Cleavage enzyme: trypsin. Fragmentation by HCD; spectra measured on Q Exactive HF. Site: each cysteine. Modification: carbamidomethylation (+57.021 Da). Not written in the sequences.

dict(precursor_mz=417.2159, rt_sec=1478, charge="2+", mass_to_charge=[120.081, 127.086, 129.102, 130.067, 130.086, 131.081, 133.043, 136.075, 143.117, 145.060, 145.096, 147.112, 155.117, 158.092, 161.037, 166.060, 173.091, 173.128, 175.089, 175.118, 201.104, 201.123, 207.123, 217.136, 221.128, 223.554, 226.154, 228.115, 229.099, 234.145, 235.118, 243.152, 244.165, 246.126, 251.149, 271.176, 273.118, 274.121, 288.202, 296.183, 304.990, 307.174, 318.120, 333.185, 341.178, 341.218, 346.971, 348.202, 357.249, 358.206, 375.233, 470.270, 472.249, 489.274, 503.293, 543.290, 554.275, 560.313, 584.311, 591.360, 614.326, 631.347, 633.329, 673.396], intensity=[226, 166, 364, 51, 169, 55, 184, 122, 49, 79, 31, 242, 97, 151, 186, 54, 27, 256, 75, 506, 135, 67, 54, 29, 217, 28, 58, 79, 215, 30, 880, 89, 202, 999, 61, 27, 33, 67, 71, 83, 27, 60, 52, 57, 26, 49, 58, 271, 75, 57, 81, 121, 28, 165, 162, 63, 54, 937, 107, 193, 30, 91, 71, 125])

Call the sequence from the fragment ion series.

For precursor m/z 417.2159 and charge 2+: neutral mass 832.417 Da.

The y series goes from the C-terminus, and its starting value is water plus a proton (19.018):
y1 175.118: +156.100 = R
y2 288.202: +113.084 = L/I
y3 375.233: +87.031 = S
y4 489.274: +114.041 = N
y5 560.313: +71.039 = A
y6 673.396: +113.083 = L/I
Subtracting the last y ion from MH+: 160.03 = C(+57.02)

Sequence matched: CIANSLR (theoretical mass 832.423 Da). Caveat: nothing in these steps tells L from I.

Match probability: 0.99
Peak assignments: 246.126 a2, 560.313 y5, 175.118 y1, 133.043 a1, 489.274 y4, 158.092 y1-NH3, 673.396 y6, 375.233 y3, 288.202 y2, 274.121 b2, 543.290 y5-NH3, 358.206 y3-NH3, 273.118 int. ANS, 472.249 y4-NH3, 271.176 y2-NH3